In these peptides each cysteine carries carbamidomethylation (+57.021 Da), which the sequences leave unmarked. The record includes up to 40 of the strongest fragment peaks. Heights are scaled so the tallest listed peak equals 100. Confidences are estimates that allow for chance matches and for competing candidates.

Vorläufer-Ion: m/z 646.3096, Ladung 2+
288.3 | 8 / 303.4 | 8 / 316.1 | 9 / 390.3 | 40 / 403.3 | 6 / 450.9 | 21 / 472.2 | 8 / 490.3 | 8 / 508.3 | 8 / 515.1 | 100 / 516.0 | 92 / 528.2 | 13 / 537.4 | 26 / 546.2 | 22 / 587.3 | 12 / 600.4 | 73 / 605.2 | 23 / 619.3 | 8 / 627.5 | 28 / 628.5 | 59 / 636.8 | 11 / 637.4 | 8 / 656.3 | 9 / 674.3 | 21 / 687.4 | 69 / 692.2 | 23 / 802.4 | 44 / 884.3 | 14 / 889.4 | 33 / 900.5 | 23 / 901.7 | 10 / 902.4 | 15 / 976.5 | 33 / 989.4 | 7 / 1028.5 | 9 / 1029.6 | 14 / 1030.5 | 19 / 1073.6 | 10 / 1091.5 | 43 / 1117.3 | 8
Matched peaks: y2 303.4, y3 390.3, y5 600.4, y6 687.4, y7 802.4, y8 889.4, y9 976.5, y10 1091.5, y10^2 546.2, b3 316.1, b4 403.3, b5 490.3, b6 605.2, b7 692.2, b9 902.4, b10 989.4, y10-18 1073.6, y10-18^2 537.4, b5-18 472.2, b6-18 587.3, b7-18 674.3, b9-18 884.3, a3 288.3, precursor-18^2 637.4
Hits:
* SLDSSDSPLSQR 99%
Modified residues: none | Elemental formula: C51H86N16O23 | Calculated mass: 1290.6052 Da | Explained intensity: 57% | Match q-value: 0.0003 | Precursor neutral mass: 1290.605 Da | Order not fixed by the main ion series: S1-L2, P8-L9, Q11-R12

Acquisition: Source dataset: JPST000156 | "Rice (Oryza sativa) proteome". The analysed material came from Oryza sativa. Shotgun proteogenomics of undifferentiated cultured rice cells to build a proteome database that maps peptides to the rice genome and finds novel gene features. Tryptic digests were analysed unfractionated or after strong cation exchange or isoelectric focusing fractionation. The peptides come from proteins digested with trypsin. The experiment used LTQ Orbitrap as its mass spectrometer. Fragment masses are of low resolution, good to about 0.5 m/z.